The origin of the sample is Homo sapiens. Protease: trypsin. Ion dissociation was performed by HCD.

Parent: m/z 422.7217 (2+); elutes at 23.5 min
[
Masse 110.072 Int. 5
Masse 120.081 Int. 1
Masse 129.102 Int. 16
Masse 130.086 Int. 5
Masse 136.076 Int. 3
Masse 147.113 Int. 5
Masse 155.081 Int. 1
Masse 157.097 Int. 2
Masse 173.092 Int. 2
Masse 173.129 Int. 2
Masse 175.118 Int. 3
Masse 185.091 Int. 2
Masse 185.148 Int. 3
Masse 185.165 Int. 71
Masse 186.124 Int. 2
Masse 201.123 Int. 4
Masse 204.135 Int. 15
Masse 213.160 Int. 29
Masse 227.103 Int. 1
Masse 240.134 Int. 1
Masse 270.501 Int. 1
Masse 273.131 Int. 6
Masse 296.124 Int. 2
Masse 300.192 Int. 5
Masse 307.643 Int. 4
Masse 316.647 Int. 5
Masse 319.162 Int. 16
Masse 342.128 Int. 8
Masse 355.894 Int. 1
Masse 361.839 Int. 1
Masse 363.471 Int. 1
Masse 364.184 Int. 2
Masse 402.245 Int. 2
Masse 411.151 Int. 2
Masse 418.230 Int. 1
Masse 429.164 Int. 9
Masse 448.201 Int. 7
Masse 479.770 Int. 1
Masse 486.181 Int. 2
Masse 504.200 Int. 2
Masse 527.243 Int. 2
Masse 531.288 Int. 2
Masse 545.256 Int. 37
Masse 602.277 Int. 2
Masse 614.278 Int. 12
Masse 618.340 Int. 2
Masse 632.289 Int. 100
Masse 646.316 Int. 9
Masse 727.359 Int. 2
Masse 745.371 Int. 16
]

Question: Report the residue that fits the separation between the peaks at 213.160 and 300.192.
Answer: With a residue mass of 87.032, serine (S) matches the gap of 87.032.

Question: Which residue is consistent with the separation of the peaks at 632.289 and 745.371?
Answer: gap=113.082; residue=leucine or isoleucine (L/I); residue mass=113.084

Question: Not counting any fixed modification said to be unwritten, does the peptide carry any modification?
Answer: No modifications to list.

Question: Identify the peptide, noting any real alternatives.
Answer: VLSPEDGK
Match probability: 99%

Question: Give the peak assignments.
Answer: y1-H2O (129.10) | y1-NH3 (130.09) | y1 (147.11) | internal SP-CO (157.10) | internal LS-CO (173.13) | internal SP (185.09) | a2 (185.17) | y2-H2O (186.12) | internal LS (201.12) | y2 (204.14) | b2 (213.16) | internal PE (227.10) | y5^2+ (273.13) | b3 (300.19) | y6-H2O^2+ (307.64) | y6^2+ (316.65) | y3 (319.16) | internal PED (342.13) | y7-H2O^2+ (364.18) | internal SPED (429.16) | y4 (448.20) | y5-H2O (527.24) | y5 (545.26) | y6-H2O (614.28) | y6 (632.29) | y7-H2O (727.36) | y7 (745.37)

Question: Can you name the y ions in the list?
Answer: y1, y2, y3, y4, y5, y6 and y7.

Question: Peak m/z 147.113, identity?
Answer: At m/z 147.113: y1, corresponding to the last residue (K), charge 1+.

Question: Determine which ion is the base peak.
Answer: That peak, m/z 632.289, is y6: the last 6 residues (SPEDGK), charge 1+.

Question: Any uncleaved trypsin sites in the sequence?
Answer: Missed cleavages: none.